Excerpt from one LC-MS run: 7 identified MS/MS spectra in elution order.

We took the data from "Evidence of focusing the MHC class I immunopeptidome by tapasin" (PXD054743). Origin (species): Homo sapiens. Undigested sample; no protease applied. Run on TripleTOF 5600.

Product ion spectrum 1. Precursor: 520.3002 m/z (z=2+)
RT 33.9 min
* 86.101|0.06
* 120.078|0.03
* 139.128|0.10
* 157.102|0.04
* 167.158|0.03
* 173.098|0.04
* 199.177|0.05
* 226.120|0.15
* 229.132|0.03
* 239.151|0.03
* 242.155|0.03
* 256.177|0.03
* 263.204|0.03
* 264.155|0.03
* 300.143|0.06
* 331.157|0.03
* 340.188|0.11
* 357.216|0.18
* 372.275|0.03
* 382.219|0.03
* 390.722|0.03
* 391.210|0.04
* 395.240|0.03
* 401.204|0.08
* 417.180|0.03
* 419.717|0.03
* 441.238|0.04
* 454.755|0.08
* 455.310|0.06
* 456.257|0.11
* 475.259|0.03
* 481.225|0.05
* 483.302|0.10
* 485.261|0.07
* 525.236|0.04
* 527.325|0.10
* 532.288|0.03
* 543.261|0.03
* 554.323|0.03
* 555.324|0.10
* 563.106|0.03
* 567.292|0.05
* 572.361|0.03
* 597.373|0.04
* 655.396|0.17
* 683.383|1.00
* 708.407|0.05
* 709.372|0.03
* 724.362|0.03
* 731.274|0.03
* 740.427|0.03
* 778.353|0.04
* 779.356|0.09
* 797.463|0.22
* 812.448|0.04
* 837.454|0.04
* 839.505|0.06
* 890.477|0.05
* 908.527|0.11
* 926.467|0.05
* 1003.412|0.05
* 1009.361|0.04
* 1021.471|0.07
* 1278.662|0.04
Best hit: AEVRVQPQL
Probability: 98%
Annotation: {"y3 +PQL": 357.216, "y6 +RVQ": 740.427, "y7 +V": 839.505, "b4": 456.257, "b5 +V": 555.324, "b6 +Q": 683.383, "b7²⁺ +P": 390.722, "b8²⁺ +Q": 454.755, "y3-NH3": 340.188, "b8-H2O": 890.477, "int. VRVQ": 483.302}

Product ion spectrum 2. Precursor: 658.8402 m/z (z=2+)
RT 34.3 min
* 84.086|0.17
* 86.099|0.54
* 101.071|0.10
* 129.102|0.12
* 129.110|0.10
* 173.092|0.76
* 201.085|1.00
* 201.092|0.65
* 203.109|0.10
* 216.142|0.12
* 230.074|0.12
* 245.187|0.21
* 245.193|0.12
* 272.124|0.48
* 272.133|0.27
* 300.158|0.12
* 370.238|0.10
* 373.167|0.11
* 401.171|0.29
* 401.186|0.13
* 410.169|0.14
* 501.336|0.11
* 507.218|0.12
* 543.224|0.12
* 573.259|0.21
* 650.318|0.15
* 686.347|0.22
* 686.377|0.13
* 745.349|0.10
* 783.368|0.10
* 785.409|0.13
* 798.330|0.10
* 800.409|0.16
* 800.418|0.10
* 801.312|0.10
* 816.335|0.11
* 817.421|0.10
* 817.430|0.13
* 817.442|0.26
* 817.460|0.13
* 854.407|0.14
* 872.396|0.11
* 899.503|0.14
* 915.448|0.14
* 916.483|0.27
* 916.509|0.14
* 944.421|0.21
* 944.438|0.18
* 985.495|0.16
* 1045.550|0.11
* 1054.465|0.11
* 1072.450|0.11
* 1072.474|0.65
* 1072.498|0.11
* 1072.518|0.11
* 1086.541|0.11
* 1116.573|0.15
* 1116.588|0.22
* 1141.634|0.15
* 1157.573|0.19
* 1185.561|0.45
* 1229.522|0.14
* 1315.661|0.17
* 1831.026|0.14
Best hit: AEAEVDNSKQLI
Probability: 99%
Annotation: {"y2 +LI": 245.187, "y4 +KQ": 501.336, "y7 +DNS": 817.442, "y8 +V": 916.509, "y9 +E": 1045.550, "y10 +A": 1116.588, "b2 +AE": 201.085, "b3 +A": 272.124, "b4 +E": 401.171, "b8": 816.335, "b9 +K": 944.438, "b10 +Q": 1072.498, "b11 +L": 1185.561, "y7-NH3": 800.418, "b8-H2O": 798.330, "b10-H2O": 1054.465, "a2": 173.092, "a11": 1157.573, "precursor-NH3²⁺": 650.318, "immonium L/I": 86.099, "immonium Q": 101.071}

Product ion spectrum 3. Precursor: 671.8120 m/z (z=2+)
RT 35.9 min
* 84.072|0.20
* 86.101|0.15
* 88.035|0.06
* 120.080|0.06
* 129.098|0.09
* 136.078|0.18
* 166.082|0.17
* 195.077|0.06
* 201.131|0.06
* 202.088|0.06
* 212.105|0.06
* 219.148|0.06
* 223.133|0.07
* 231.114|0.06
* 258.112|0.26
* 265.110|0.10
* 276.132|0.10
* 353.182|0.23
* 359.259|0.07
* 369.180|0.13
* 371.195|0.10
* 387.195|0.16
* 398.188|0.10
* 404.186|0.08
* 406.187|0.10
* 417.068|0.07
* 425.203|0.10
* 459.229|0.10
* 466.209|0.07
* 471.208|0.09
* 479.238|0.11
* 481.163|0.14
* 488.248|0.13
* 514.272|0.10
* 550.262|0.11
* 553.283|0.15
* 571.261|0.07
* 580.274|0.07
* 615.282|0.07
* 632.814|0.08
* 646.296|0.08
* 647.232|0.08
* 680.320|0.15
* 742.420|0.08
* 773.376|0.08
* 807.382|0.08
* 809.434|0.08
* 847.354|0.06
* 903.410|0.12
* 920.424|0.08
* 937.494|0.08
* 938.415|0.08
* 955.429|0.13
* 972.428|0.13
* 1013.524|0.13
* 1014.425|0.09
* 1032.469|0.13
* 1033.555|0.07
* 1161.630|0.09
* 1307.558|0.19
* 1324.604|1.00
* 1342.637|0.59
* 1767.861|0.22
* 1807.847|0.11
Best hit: QEIYEKEEQF
Probability: 90%
Annotation: {"y5": 680.320, "y7 +YE": 972.428, "b2 +QE": 258.112, "b3 +I": 371.195, "b7": 920.424, "y2-H2O": 276.132, "b3-H2O": 353.182, "b6-H2O": 773.376, "b6-H2O²⁺": 387.195, "b7-NH3": 903.410, "b8-NH3": 1032.469, "b9-H2O²⁺": 580.274, "immonium F": 120.080, "immonium Y": 136.078}

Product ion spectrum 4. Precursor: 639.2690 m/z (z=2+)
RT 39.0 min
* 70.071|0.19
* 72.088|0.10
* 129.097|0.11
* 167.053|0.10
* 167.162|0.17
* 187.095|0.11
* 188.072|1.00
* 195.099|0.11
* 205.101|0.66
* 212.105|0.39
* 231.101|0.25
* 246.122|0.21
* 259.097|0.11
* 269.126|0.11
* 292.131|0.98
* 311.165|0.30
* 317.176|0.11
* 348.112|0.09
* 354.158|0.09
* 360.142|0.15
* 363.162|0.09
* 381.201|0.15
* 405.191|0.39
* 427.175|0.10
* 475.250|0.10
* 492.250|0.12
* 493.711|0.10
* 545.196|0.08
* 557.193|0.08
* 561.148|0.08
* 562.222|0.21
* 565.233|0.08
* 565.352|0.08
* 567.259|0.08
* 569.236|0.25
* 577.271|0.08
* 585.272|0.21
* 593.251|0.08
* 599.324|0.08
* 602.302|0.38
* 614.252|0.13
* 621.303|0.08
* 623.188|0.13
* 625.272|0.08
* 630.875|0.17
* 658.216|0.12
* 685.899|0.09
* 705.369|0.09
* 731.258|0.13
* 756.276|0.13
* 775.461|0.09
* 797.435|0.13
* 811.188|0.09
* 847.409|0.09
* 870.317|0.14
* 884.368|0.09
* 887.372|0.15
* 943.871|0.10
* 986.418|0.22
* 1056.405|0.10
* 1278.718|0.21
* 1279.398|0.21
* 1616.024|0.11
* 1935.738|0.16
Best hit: TEEDSNPNVSW
Probability: 99%
Annotation: {"y1 +W": 205.101, "y2 +S": 292.131, "y5 +PNV": 602.302, "b2 +TE": 231.101, "b3 +E": 360.142, "b9": 986.418, "y5-NH3": 585.272, "b7-NH3": 756.276, "b8-NH3": 870.317, "b10-NH3": 1056.405}

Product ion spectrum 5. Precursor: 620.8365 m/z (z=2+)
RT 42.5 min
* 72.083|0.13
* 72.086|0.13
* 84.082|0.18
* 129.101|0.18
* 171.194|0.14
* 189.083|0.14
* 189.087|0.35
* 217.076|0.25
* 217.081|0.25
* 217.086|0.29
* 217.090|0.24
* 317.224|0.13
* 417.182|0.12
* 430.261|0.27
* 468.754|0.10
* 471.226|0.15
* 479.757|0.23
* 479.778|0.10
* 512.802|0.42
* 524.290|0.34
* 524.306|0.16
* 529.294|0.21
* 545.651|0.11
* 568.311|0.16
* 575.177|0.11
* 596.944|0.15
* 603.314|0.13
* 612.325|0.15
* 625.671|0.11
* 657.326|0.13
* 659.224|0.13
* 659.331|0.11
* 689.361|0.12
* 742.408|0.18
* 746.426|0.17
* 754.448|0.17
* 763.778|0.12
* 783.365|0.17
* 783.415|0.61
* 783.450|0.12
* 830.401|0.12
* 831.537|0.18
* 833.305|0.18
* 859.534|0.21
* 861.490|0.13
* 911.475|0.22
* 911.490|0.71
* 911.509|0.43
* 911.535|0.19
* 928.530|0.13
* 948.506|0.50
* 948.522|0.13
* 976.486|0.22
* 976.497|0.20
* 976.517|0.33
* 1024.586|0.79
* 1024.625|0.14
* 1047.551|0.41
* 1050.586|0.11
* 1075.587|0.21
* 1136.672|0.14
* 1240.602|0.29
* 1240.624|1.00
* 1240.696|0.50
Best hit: SELKQRFSVF
Probability: 99%
Annotation: {"y6": 783.415, "y7 +K": 911.509, "y8 +L": 1024.586, "y8²⁺": 512.802, "b2 +SE": 217.081, "b6": 742.408, "b8 +FS": 976.517, "b9 +V": 1075.587, "b5-H2O": 568.311, "b8-H2O²⁺": 479.757, "b9-H2O²⁺": 529.294, "a2": 189.087, "a8": 948.522, "precursor-NH3²⁺": 612.325, "immonium V": 72.083, "immonium K-NH3": 84.082}

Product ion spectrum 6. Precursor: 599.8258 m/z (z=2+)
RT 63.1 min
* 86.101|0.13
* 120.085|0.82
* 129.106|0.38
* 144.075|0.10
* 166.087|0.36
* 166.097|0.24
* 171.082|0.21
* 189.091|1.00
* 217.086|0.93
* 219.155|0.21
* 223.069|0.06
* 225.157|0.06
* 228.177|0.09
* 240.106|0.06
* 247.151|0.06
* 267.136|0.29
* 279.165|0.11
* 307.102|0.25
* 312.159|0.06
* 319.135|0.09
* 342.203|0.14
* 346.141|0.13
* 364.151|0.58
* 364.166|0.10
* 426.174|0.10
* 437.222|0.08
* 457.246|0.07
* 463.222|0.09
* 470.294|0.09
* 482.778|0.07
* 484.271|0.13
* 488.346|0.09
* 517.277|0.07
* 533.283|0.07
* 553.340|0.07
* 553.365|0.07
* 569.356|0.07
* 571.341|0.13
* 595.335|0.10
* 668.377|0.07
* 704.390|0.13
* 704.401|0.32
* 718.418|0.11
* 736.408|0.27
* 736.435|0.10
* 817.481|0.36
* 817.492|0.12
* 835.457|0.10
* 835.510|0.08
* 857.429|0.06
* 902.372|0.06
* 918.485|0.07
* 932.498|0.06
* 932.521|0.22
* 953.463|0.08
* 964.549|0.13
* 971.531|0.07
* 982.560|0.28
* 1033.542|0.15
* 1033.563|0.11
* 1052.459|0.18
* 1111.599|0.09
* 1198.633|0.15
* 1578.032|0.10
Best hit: SEFVKILDTF
Probability: 99%
Annotation: {"y1 +F": 166.087, "y2 +T": 267.136, "y6": 736.435, "y8 +FV": 982.560, "y9 +E": 1111.599, "b2 +SE": 217.086, "b3 +F": 364.151, "b4 +V": 463.222, "b6 +KI": 704.401, "b7 +L": 817.481, "b8 +D": 932.498, "b9 +T": 1033.563, "b9²⁺": 517.277, "y6-H2O": 718.418, "y8-H2O": 964.549, "y8-H2O²⁺": 482.778, "b3-H2O": 346.141, "precursor": 1198.633, "int. ILD": 342.203}

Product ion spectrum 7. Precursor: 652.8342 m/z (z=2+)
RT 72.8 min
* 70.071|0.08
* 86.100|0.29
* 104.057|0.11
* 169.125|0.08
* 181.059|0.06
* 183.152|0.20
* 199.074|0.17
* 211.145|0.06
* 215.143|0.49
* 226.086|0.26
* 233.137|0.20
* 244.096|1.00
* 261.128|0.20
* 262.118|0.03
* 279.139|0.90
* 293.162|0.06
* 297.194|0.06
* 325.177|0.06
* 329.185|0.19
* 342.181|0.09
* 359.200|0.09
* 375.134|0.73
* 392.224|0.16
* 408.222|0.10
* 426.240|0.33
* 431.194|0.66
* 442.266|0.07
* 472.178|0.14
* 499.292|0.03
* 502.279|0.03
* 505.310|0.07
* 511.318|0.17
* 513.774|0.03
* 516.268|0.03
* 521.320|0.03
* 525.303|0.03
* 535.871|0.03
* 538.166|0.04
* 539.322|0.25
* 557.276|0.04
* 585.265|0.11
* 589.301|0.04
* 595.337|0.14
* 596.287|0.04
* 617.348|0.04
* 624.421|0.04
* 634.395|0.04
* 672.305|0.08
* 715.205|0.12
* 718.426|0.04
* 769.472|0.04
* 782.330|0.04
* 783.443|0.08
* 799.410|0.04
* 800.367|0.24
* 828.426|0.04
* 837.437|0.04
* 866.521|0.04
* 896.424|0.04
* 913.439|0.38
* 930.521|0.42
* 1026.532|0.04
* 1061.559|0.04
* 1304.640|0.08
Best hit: NEMPISQLLM(ox)I
Probability: 99%
Annotation: {"y2 +M(ox)I": 279.139, "y3 +L": 392.224, "y4 +L": 505.310, "y8": 930.521, "y9 +M": 1061.559, "b2 +NE": 244.096, "b3 +M": 375.134, "b4 +P": 472.178, "b5 +I": 585.265, "b6 +S": 672.305, "b7 +Q": 800.367, "b8 +L": 913.439, "b9 +L": 1026.532, "y2-H2O": 261.128, "b2-H2O": 226.086, "b8-NH3": 896.424, "a5": 557.276, "int. PI": 211.145, "int. ISQ": 329.185, "int. ISQL": 442.266, "int. PISQL": 539.322}